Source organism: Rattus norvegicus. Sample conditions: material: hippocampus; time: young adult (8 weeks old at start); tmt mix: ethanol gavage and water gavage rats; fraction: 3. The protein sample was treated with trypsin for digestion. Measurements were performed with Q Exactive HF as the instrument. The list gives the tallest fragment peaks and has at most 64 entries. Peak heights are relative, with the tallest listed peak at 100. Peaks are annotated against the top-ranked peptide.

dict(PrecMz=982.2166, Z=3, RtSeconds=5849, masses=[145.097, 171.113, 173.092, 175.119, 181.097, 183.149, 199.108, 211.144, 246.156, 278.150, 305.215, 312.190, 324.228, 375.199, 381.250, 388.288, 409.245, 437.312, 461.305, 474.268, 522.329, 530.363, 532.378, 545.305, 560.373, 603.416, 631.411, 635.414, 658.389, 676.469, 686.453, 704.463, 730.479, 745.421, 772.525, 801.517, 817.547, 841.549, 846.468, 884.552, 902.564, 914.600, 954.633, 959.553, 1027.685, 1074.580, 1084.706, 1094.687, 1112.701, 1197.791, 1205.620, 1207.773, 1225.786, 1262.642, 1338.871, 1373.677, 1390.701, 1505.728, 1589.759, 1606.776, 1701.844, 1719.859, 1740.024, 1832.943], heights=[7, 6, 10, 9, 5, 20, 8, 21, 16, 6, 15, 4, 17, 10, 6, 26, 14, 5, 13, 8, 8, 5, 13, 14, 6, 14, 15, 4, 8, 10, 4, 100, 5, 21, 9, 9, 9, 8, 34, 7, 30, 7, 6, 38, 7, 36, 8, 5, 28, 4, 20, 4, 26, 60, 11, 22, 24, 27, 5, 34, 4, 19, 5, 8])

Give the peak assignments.
y1 (175.119) | y2 (246.156) | y3 (375.199) | y4 (474.268) | y5 (545.305) | y6 (658.389) | y7 (745.421) | y8 (846.468) | y9 (959.553) | y10 (1074.580) | y11 (1205.620) | y12 (1262.642) | y13 (1390.701) | y14 (1505.728) | y15 (1606.776) | y16 (1719.859) | y17 (1832.943) | b2 (173.092) | b4 (704.463) | b5 (801.517) | b6 (902.564) | b8 (1112.701) | b9 (1225.786) | b10 (1338.871) | b14 (1740.024) | y13-NH3 (1373.677) | y15-NH3 (1589.759) | y16-H2O (1701.844) | b4-H2O (686.453) | b6-H2O (884.552) | b8-H2O (1094.687) | b9-H2O (1207.773) | a2 (145.097) | a4 (676.469) | a8 (1084.706) | a9 (1197.791) | internal AV (171.113) | internal PT-H2O (181.097) | internal PI-CO (183.149) | internal PT (199.108) | internal PI (211.144) | internal TPI (312.190) | internal PII (324.228) | internal PTPI (409.245) | internal PIIL (437.312) | internal PTPII (522.329) | internal K[TMTpro]P (530.363) | internal VK[TMTpro] (532.378) | internal AVK[TMTpro] (603.416) | internal K[TMTpro]PT (631.411) | internal PTPIIL (635.414) | internal VK[TMTpro]PT (730.479) | cleaved tag (305.215)

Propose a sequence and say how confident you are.
TAVK[TMTpro]PTPIILTDQGMDLTSLAVEAR [99%]

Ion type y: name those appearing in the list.
y1, y2, y3, y4, y5, y6, y7, y8, y9, y10, y11, y12, y13, y14, y15, y16 and y17.

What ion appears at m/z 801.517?
The annotation at m/z 801.517 is b5, which stands for the first 5 residues (TAVKP), charge 1+.